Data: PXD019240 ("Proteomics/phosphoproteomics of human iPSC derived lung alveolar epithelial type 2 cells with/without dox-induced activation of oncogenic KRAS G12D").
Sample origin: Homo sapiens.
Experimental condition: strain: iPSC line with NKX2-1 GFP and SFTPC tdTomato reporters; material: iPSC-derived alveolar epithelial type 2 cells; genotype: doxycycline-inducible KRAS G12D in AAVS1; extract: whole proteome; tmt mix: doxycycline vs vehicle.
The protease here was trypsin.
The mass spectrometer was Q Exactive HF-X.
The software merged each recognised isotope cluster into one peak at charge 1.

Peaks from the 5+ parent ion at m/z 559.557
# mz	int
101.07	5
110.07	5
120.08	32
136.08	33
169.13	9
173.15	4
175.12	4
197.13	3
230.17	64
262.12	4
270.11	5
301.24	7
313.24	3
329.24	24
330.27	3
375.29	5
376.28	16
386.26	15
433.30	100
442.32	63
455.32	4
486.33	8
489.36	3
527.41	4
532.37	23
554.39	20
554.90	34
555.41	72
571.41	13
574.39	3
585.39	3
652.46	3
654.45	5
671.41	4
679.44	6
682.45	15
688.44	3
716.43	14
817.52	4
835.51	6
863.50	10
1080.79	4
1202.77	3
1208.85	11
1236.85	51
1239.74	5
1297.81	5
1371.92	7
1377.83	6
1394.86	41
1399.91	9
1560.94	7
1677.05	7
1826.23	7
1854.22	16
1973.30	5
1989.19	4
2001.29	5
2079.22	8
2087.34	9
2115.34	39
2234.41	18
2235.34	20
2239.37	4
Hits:
- [TMT6plex]-VLIPVK[TMT6plex]QYPK[TMT6plex]FNFVGK[TMT6plex] - 99%
Molecular formula: C125[13C]16H225N25[15N]4O28 | Bond coverage: 14 of 15 | Precursor neutral mass: 2792.749 Da
Explained peaks:
  376.28 y1
  433.30 y2
  532.37 y3
  679.44 y4
  1297.81 y7
  1394.86 y8
  2239.37 y13
  329.24 b1
  442.32 b2
  555.41 b3
  652.46 b4
  554.90 b6++
  1236.85 b7
  1399.91 b8
  1854.22 b10
  2001.29 b11
  2115.34 b12
  1377.83 y8-NH3
  301.24 a1
  527.41 a3
  1208.85 a7
  1371.92 a8
  1826.23 a10
  1973.30 a11
  2087.34 a12
  169.13 int(PV-CO)
  197.13 int(PV)
  262.12 int(FN)
  455.32 int(PK[TMT6plex])
  486.33 int(K[TMT6plex]Q)
  554.39 int(PVK[TMT6plex])
  585.39 int(VK[TMT6plex]Q)
  682.45 int(PVK[TMT6plex]Q)
  716.43 int(PK[TMT6plex]FN)
  863.50 int(PK[TMT6plex]FNF)
  101.07 immonium Q
  120.08 immonium F
  136.08 immonium Y
  230.17 cleaved tag